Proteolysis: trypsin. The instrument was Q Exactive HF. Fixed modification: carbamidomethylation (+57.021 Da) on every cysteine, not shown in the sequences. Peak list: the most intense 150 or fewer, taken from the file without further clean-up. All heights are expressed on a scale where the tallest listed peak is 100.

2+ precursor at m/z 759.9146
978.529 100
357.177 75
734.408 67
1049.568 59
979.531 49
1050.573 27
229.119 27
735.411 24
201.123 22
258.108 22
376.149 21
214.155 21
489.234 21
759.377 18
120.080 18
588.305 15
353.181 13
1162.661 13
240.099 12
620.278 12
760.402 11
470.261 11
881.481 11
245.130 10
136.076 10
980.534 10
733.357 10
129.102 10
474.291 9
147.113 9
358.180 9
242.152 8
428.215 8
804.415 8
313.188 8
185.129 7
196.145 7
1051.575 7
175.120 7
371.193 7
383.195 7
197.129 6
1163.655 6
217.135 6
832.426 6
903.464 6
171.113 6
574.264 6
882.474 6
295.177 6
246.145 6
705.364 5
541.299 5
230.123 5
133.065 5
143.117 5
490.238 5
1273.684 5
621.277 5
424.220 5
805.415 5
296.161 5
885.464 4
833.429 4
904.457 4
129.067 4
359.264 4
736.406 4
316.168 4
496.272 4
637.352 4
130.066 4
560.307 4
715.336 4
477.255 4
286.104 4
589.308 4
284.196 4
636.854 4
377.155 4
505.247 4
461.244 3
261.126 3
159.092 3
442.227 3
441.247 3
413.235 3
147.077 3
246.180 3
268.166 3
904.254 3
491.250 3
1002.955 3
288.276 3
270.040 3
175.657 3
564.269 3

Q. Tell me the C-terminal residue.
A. That is lysine (K).

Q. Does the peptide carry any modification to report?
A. No modifications to list.

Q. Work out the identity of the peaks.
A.
| m/z | ion |
|---|---|
| 120.080 | imm. F |
| 129.102 | y1-H2O |
| 136.076 | imm. Y |
| 147.113 | y1 |
| 185.129 | int. IA |
| 201.123 | a2 |
| 214.155 | int. QI-CO |
| 217.135 | int. PF-CO |
| 229.119 | b2 |
| 230.123 | b2 isotope |
| 240.099 | int. EQ-H2O |
| 242.152 | int. QI |
| 245.130 | int. PF |
| 246.180 | y2 |
| 258.108 | int. EQ |
| 313.188 | int. QIA |
| 316.168 | int. APF |
| 353.181 | int. EQI-H2O |
| 357.177 | b3 |
| 358.180 | b3 isotope |
| 359.264 | y3 |
| 371.193 | int. EQI |
| 376.149 | int. PYD |
| 377.155 | int. PYD isotope |
| 441.247 | y7++ |
| 442.227 | int. EQIA |
| 470.261 | b4 |
| 474.291 | y4 |
| 489.234 | int. PYDL |
| 490.238 | int. PYDL isotope |
| 491.250 | int. YDLV |
| 505.247 | int. PFPY |
| 541.299 | b5 |
| 588.305 | int. PYDLV |
| 589.308 | int. PYDLV isotope |
| 636.854 | y11-H2O++ |
| 637.352 | y5 |
| 733.357 | int. PFPYDL |
| 734.408 | y6 |
| 735.411 | y6 isotope |
| 881.481 | y7 |
| 882.474 | b8 |
| 978.529 | y8 |
| 979.531 | y8 isotope |
| 980.534 | y8 2nd isotope |
| 1049.568 | y9 |
| 1050.573 | y9 isotope |
| 1051.575 | y9 2nd isotope |
| 1162.661 | y10 |
| 1163.655 | y10 isotope |
| 1273.684 | y11-NH3 |

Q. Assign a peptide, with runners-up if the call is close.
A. VEQIAPFPYDLVK, probability 99%